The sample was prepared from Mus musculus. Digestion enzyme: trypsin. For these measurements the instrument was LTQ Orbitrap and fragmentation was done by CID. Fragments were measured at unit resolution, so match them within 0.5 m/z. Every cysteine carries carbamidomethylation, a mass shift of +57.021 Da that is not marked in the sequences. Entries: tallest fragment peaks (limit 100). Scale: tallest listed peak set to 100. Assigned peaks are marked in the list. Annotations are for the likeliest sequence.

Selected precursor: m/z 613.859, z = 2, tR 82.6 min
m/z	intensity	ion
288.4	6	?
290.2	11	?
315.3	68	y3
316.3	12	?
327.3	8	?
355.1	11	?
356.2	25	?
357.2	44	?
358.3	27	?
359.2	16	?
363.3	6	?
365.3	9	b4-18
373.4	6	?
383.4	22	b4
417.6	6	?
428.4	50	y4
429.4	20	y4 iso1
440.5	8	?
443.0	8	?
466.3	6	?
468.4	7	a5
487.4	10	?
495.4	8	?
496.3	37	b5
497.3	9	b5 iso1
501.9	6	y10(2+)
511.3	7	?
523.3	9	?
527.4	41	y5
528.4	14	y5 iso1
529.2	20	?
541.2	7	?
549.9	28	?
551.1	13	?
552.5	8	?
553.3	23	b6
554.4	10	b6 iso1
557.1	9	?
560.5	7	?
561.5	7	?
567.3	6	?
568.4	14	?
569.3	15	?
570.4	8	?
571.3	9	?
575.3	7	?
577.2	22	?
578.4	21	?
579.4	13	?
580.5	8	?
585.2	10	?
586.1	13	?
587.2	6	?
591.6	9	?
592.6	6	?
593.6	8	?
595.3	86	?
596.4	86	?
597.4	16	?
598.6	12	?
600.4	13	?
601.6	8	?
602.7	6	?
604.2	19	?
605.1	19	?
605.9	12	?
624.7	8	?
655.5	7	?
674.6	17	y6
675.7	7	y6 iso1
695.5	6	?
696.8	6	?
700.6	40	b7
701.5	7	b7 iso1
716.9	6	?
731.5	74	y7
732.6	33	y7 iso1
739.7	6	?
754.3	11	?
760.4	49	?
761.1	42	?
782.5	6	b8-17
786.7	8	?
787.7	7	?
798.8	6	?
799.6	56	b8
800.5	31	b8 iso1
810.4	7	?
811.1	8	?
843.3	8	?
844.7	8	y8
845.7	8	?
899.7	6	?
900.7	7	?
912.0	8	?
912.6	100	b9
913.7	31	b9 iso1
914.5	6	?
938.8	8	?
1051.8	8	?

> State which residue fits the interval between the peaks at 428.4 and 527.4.
They sit 99.0 apart, and that matches valine (V) (residue mass 99.1).

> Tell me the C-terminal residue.
Lysine (K).

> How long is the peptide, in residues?
Its length is 12 residues.

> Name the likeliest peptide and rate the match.
(-17.03)-QLSALGFVIPAK (confidence 98%)

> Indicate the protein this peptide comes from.
Cytoplasmic dynein 2 heavy chain 1 (Dync2h1, Q45VK7), residues 588 to 599.

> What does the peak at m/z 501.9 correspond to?
m/z: 501.9 | Ion: y10(2+) | Description: the last 10 residues (SALGFVIPAK), charge 2+

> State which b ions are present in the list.
b4, b5, b6, b7, b8 and b9.

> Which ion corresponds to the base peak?
m/z 912.6 is assigned as b9, that is, the first 9 residues (QLSALGFVI), charge 1+.